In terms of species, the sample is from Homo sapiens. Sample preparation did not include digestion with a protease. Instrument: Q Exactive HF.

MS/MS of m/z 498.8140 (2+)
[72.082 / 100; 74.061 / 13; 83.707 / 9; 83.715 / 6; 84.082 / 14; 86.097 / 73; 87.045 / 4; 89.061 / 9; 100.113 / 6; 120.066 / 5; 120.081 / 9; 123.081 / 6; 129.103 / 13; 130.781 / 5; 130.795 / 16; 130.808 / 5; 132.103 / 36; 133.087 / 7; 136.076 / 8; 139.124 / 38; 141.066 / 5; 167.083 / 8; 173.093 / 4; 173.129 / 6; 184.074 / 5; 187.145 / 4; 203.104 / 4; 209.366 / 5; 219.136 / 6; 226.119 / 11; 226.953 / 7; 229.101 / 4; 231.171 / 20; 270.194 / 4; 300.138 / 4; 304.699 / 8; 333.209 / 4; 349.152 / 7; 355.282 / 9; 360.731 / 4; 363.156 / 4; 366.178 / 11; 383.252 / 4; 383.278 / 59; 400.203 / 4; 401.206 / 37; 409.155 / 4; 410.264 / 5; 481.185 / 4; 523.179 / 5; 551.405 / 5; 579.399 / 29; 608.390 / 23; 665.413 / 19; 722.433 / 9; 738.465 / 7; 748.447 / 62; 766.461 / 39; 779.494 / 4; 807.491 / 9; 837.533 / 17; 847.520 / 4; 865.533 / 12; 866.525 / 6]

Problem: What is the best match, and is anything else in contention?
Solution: RLLPQGTVI, 0.99

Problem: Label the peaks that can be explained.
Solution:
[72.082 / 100 [imm. V]; 74.061 / 13 [imm. T]; 83.707 / 9 [n/a]; 83.715 / 6 [n/a]; 84.082 / 14 [n/a]; 86.097 / 73 [imm. L/I]; 87.045 / 4 [n/a]; 89.061 / 9 [n/a]; 100.113 / 6 [n/a]; 120.066 / 5 [n/a]; 120.081 / 9 [n/a]; 123.081 / 6 [n/a]; 129.103 / 13 [n/a]; 130.781 / 5 [n/a]; 130.795 / 16 [n/a]; 130.808 / 5 [n/a]; 132.103 / 36 [y1]; 133.087 / 7 [n/a]; 136.076 / 8 [n/a]; 139.124 / 38 [n/a]; 141.066 / 5 [n/a]; 167.083 / 8 [n/a]; 173.093 / 4 [n/a]; 173.129 / 6 [n/a]; 184.074 / 5 [n/a]; 187.145 / 4 [n/a]; 203.104 / 4 [n/a]; 209.366 / 5 [n/a]; 219.136 / 6 [n/a]; 226.119 / 11 [PQ internal]; 226.953 / 7 [n/a]; 229.101 / 4 [n/a]; 231.171 / 20 [y2]; 270.194 / 4 [b2]; 300.138 / 4 [n/a]; 304.699 / 8 [b5^2+]; 333.209 / 4 [b6^2+]; 349.152 / 7 [n/a]; 355.282 / 9 [a3]; 360.731 / 4 [n/a]; 363.156 / 4 [n/a]; 366.178 / 11 [n/a]; 383.252 / 4 [n/a]; 383.278 / 59 [b3]; 400.203 / 4 [n/a]; 401.206 / 37 [n/a]; 409.155 / 4 [n/a]; 410.264 / 5 [n/a]; 481.185 / 4 [n/a]; 523.179 / 5 [n/a]; 551.405 / 5 [n/a]; 579.399 / 29 [n/a]; 608.390 / 23 [b5]; 665.413 / 19 [b6]; 722.433 / 9 [n/a]; 738.465 / 7 [a7]; 748.447 / 62 [b7-H2O]; 766.461 / 39 [b7]; 779.494 / 4 [n/a]; 807.491 / 9 [n/a]; 837.533 / 17 [a8]; 847.520 / 4 [b8-H2O]; 865.533 / 12 [b8]; 866.525 / 6 [n/a]]